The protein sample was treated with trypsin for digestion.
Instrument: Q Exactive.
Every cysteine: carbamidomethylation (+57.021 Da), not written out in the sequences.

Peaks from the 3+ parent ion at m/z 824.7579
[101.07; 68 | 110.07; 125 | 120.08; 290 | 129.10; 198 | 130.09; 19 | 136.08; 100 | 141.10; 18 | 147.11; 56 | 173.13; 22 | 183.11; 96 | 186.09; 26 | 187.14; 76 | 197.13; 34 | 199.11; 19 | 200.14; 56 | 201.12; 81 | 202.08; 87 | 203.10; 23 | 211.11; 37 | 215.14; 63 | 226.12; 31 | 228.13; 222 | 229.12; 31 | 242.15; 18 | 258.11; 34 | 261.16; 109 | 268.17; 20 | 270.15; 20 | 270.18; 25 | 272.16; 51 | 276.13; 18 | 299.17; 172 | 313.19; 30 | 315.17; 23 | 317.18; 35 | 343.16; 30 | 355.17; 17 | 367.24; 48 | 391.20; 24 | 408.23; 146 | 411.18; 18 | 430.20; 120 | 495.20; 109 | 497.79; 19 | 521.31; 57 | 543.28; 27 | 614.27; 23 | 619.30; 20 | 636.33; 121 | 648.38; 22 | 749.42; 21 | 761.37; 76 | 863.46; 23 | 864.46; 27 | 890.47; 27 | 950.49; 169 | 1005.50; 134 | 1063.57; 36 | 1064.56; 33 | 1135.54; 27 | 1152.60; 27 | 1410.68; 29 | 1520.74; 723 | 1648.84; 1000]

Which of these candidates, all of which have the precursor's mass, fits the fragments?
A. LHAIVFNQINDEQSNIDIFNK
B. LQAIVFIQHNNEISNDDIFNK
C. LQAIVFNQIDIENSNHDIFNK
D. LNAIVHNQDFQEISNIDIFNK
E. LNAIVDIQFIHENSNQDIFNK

D
The counts of b and y ions that match are 8 for A, 7 for B, 7 for C, 13 for D and 7 for E.

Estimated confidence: 0.99
Fragment assignments: immonium F (120.08), b2+ (228.13), y1-H2O+ (129.10), b3+ (299.17), y8+ (950.49), y3+ (408.23), b9+ (1005.50), immonium H (110.07), y5+ (636.33), int(SNID) (430.20), y2+ (261.16), int(HNQD) (495.20), immonium Q (101.07), y4+ (521.31), a2+ (200.14), y1+ (147.11), b2-NH3+ (211.11), y9+ (1063.57), int(NID) (343.16), b10-NH3+ (1135.54), y3-NH3+ (391.20), y7+ (863.46), int(ISN) (315.17), b6+ (648.38), y6+ (749.42), y5-NH3+ (619.30), y1-NH3+ (130.09)